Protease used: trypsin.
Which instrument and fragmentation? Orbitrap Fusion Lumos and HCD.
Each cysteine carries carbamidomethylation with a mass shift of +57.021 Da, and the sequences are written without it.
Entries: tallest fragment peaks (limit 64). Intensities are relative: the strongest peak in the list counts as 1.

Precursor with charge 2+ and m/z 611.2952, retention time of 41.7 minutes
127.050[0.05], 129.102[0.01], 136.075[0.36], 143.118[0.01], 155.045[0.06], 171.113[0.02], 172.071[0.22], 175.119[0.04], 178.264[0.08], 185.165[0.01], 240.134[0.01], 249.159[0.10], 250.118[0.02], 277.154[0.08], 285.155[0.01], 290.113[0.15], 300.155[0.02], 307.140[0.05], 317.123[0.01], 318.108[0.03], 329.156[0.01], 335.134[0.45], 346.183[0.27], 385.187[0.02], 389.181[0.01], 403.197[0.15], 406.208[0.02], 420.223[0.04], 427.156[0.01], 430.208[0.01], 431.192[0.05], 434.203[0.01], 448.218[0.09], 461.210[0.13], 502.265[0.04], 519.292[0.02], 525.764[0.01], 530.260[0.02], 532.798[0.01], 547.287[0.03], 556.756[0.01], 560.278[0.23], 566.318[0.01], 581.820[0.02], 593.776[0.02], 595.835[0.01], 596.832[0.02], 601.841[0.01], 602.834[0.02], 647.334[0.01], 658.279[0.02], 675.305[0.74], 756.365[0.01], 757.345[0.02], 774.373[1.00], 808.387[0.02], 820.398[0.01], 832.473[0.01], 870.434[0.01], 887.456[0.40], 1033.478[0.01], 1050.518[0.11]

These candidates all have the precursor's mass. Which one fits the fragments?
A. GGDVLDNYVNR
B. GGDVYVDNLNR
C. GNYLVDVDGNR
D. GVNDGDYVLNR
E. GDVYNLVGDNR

(C)

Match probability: 99%
What each peak is:
y7	774.373
y6	675.305
b3	335.134
y8	887.456
immonium Y	136.075
y3	346.183
y5	560.278
b2	172.071
y4	461.210
y9	1050.518
YL-CO internal	249.159
b4	448.218
YL internal	277.154
b2-NH3	155.045
b4-NH3	431.192
a3	307.140
y1	175.119
a4	420.223
b3-NH3	318.108
b5	547.287
a5	519.292
y6-NH3	658.279
y7-NH3	757.345
b5-NH3	530.260
y7-H2O	756.365
b3-H2O	317.123
y3-NH3	329.156
y8-NH3	870.434
y9^2	525.764
b4-H2O	430.208